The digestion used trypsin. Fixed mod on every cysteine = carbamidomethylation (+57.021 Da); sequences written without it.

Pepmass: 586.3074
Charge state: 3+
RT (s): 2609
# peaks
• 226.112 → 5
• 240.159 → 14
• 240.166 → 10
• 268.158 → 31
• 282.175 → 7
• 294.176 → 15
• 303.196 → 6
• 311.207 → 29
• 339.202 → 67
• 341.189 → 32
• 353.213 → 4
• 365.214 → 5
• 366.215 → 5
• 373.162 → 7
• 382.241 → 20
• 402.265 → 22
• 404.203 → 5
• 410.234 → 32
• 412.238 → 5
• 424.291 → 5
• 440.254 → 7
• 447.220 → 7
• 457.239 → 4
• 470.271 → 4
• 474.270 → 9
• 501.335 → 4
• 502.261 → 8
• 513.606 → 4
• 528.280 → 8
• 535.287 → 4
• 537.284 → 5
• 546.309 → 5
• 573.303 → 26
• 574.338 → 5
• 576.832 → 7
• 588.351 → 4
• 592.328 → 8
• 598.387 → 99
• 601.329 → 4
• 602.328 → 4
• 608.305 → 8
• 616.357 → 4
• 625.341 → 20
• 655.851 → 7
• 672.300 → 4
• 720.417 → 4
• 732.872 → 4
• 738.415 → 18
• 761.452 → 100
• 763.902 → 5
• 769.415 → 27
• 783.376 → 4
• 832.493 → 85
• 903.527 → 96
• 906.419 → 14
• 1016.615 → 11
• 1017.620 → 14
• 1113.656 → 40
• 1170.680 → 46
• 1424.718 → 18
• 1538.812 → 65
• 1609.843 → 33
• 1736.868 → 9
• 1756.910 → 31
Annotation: y3 = 341.189 | y4 = 440.254 | y6 = 625.341 | y7 = 738.415 | y12^2 = 655.851 | y14 = 1538.812 | y14^3 = 513.606 | y15 = 1609.843 | y15^3 = 537.284 | b4 = 447.220 | b8 = 906.419 | y6-NH3 = 608.305 | p = 1756.910
Candidate peptides:
  FALDEKDSIINAVHGK [99%]
Modifications: none
Chemical formula: C78H125N21O25
Calculated mass: 1755.9155 Da
Precursor error: -8.6 ppm
Intensity explained: 21%
Cleavages seen: 8 of 15
Peptide ends: one end was not made by the enzyme
Stretches of unproven order: L3-D4, E5-S8, N11-A12, H14-K16